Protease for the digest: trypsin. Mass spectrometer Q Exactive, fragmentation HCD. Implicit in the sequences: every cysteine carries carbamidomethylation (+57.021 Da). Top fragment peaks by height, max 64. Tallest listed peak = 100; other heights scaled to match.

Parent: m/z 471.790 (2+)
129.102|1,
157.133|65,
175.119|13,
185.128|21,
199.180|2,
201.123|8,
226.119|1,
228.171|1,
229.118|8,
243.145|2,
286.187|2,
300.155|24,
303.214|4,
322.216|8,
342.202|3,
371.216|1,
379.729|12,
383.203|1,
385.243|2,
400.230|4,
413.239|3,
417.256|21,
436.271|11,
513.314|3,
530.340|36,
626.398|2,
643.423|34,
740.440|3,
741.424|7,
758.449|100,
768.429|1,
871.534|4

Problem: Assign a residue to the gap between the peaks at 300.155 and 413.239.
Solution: The distance between the peaks is 113.084, which fits the residue mass of leucine or isoleucine (L/I), 113.084.

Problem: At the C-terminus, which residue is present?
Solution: The residue is arginine (R).

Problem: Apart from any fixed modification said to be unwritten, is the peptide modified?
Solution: Nope.

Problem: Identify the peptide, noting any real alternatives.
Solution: ALDLINKR
Estimated probability: 0.99

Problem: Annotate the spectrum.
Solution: {"a2": 157.133, "y1": 175.119, "b2": 185.128, "int LD-CO": 201.123, "int LD": 229.118, "int NK": 243.145, "y2-NH3": 286.187, "b3": 300.155, "y2": 303.214, "y5(2+)": 322.216, "int LDL": 342.202, "y6-NH3(2+)": 371.216, "y6(2+)": 379.729, "a4": 385.243, "y3-NH3": 400.230, "b4": 413.239, "y3": 417.256, "y7(2+)": 436.271, "y4-NH3": 513.314, "y4": 530.340, "y5-NH3": 626.398, "y5": 643.423, "y6-H2O": 740.440, "y6-NH3": 741.424, "y6": 758.449, "y7": 871.534}

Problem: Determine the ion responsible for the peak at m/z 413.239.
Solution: The m/z 413.239 peak is b4, meaning the first 4 residues (ALDL), charge 1+.

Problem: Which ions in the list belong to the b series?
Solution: b2, b3 and b4.

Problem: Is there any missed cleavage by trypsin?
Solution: 1: after K7.

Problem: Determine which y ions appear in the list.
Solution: y1, y2, y3, y4, y5, y6 and y7.